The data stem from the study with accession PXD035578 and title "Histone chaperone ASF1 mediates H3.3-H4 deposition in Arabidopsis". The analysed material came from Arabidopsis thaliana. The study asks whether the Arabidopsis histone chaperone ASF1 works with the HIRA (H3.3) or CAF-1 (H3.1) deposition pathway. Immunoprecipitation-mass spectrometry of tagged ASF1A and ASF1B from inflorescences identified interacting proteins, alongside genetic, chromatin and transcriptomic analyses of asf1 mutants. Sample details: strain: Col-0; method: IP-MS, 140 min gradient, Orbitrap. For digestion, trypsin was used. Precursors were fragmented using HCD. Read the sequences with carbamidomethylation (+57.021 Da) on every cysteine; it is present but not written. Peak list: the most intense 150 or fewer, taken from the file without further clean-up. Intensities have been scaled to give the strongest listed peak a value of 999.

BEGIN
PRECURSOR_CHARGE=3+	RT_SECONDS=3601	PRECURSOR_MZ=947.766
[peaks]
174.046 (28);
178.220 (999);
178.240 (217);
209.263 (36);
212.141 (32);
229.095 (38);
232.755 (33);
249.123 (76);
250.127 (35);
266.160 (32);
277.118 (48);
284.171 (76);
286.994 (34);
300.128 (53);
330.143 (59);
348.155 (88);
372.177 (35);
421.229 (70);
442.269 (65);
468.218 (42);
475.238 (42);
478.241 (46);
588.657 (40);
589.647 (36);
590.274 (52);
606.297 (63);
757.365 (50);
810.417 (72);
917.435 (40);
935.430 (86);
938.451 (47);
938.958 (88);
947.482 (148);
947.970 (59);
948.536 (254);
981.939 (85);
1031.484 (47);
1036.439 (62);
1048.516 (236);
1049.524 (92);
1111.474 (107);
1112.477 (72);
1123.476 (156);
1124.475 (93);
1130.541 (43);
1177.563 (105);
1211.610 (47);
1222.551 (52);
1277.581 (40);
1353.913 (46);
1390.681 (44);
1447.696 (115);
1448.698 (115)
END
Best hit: NNAPAHTASAIYSGTYVSSTEEDDNVK
Certainty: 0.90
PTMs: none
Matched intensity: 24%
Bond coverage: 10 of 26
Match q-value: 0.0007
Measured neutral mass: 2840.276 Da
Ion assignments: 590.27 -> y5; 1036.44 -> y9; 1123.48 -> y10; 1222.55 -> y11; 229.10 -> b2; 300.13 -> b3; 468.22 -> b5; 935.43 -> b10; 1048.52 -> b11; 606.30 -> b12 2+; 917.44 -> b10-H2O; 1031.48 -> b11-NH3; 478.24 -> int PAHTA; 1049.52 -> b11 iso1; 1124.48 -> y10 iso1